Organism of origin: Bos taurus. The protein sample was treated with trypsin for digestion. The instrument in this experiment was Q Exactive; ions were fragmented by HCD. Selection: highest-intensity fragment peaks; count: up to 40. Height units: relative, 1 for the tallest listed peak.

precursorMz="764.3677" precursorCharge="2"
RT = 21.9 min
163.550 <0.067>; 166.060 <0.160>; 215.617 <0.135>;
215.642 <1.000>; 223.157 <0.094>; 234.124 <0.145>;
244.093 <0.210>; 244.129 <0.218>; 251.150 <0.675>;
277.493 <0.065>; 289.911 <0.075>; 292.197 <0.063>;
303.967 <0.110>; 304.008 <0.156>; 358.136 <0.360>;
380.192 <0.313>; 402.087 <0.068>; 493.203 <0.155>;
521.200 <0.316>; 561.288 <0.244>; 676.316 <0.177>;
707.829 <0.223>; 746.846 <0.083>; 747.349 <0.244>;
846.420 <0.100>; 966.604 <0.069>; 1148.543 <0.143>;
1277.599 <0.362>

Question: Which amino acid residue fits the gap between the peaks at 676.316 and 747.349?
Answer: The two peaks differ by 71.033; this matches alanine (A), residue mass 71.037.

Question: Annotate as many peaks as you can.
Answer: 223.157 [a2]; 244.093 [internal-AN[Deamidated]G]; 251.150 [b2]; 380.192 [b3]; 561.288 [y5]; 676.316 [y6]; 707.829 [y14^2]; 747.349 [y7]; 846.420 [y8]; 1148.543 [y12]

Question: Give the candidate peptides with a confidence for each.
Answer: LHEGSSAVAN[Deamidated]GVEEK, 0.98

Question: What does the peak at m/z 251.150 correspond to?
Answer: At m/z 251.150: b2, corresponding to the first 2 residues (LH), charge 1+.